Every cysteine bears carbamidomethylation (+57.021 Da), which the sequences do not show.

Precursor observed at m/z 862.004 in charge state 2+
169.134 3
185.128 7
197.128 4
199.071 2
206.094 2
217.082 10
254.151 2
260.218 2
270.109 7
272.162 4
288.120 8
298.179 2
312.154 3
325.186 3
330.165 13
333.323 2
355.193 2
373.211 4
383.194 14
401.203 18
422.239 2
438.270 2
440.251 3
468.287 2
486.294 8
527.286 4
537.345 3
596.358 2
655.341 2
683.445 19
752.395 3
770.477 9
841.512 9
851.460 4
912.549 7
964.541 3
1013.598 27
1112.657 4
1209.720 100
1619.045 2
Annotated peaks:
683.45 y6
770.48 y7
841.51 y8
912.55 y9
1013.60 y10
1112.66 y11
1209.72 y12
185.13 b2
272.16 b3
401.20 b4
596.36 y12-H2O++
254.15 b3-H2O
383.19 b4-H2O
373.21 a4
169.13 int. PV-CO
197.13 int. PV
199.07 int. SE-H2O
217.08 int. SE
270.11 int. ASE-H2O
288.12 int. ASE
298.18 int. PVT
312.15 int. SEL-H2O
325.19 int. PQV
330.17 int. SEL
438.27 int. PQVL
440.25 int. PVTAA
527.29 int. PVTAAS
First choice: LASELPVTAASPQVLVK 99%
PTMs: none; Elemental formula: C78H135N19O24; Explained intensity: 89%; Bond coverage: 10 of 16; Measured neutral mass: 1721.993 Da; Residues the ladder does not order: L1-A2, P12-K17

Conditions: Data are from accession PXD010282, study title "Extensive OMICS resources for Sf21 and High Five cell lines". The study's record names Spodoptera frugiperda and Trichoplusia ni. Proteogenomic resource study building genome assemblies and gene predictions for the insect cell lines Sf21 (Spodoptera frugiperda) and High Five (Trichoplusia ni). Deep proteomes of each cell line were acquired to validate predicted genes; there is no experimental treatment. Experimental condition: strain: High Five; material: cells; extract: tryptic peptides, high pH reversed-phase prefractionated; method: MaxQuant Andromeda peak list, HCD FTMS. Peptides were produced with trypsin as the protease. Fragment peaks have been charge-reduced to 1+ wherever their charge could be determined.